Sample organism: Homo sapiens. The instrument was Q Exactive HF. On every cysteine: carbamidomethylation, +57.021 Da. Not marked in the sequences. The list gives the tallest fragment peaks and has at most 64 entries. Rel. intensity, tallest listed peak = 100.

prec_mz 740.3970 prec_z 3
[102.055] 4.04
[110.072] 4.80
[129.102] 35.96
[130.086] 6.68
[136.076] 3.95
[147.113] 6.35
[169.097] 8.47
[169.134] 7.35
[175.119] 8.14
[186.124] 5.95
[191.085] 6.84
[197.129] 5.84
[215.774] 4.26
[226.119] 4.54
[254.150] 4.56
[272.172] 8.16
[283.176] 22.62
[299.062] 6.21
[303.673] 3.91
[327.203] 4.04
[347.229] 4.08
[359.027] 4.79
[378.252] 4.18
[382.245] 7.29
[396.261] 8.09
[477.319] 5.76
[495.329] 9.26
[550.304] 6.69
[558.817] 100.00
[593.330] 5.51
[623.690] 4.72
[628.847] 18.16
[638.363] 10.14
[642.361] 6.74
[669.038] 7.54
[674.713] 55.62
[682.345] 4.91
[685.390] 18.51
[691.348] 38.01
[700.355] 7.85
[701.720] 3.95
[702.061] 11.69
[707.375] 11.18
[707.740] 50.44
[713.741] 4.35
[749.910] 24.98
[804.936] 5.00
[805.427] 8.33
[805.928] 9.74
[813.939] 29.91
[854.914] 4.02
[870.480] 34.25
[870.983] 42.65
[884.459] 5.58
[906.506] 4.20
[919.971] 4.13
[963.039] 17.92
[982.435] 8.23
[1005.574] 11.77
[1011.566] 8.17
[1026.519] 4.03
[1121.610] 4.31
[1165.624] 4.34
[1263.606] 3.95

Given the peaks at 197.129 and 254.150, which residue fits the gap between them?
Here the gap is 57.021, a match for glycine (G) with its residue mass of 57.021.

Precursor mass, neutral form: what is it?
2218.169 Da, where the mass equals 3 times (m/z − 1.00728).

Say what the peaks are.
175.119 -> y1+ +R; 272.172 -> y2+ +P; 638.363 -> y6+; 558.817 -> y11++; 707.375 -> y20+++; 197.129 -> b2+ +VP; 254.150 -> b3+ +G; 382.245 -> b4+ +K; 495.329 -> b5+ +L; 550.304 -> y11-NH3++; 593.330 -> y12-H3PO4++; 628.847 -> y13-H3PO4++; 685.390 -> y14-H3PO4++; 749.910 -> y15-H3PO4++; 813.939 -> y16-H3PO4++; 870.480 -> y17-H3PO4++; 963.039 -> y19-H3PO4++; 1011.566 -> y20-H3PO4++; 477.319 -> b5-H2O+; 1005.574 -> b10-H3PO4+; 169.134 -> a2+; 707.740 -> prec-H3PO4+++; 169.097 -> int PA; 186.124 -> int GK; 226.119 -> int PAG; 283.176 -> int PGK; 396.261 -> int PGKL; 102.055 -> imm(E); 870.983 -> y17-H3PO4++ isotope

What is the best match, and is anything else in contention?
* VPGKLQELAS(+79.97)PPAGRPTPAPR: 99%